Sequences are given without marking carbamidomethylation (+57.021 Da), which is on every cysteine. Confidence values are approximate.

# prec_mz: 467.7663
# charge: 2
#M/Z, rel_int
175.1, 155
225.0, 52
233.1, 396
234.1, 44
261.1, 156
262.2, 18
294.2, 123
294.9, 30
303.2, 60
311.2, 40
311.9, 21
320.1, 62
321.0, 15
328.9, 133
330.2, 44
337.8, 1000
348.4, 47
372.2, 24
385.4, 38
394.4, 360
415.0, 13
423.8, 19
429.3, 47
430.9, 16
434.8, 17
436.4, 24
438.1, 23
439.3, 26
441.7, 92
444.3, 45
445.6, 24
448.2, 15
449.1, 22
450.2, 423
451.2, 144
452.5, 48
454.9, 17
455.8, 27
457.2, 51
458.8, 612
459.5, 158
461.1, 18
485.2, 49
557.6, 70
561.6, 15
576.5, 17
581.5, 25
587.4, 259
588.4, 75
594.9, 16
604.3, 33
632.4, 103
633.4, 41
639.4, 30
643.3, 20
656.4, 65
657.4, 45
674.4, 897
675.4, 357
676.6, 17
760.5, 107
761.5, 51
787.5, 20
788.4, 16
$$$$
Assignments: y1 +R 175.1 | y2 +K 303.2 | y3 +F 450.2 | y4 +H 587.4 | y4^2 294.2 | y5 +S 674.4 | y5^2 337.8 | y6^2 +L 394.4 | b2 +FL 261.1 | b4 +SH 485.2 | b5 +F 632.4 | b6 +K 760.5 | y5-18 656.4 | y5-18^2 328.9 | b3-18 330.2 | a2 233.1 | a3 320.1 | a5 604.3 | prec-18^2 458.8 | y3 M+1 451.2 | y4 M+1 588.4 | b5 M+1 633.4 | y5 M+1 675.4 | b6 M+1 761.5
Call: FLSHFKR
Match probability: 0.98
Formula: C45H67N13O9; Theoretical neutral mass: 933.5185 Da; Share of listed intensity explained: 81%; Bonds covered: 6 of 6; Protein: Protein flightless-1 homolog (Flii, Q9JJ28); Order taken from the database: none

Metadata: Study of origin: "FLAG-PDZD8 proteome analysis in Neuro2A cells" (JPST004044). The material is from Mus musculus. Protease used: trypsin. Spectrometer: LTQ Orbitrap. Fragment m/z values are accurate only to about 0.5.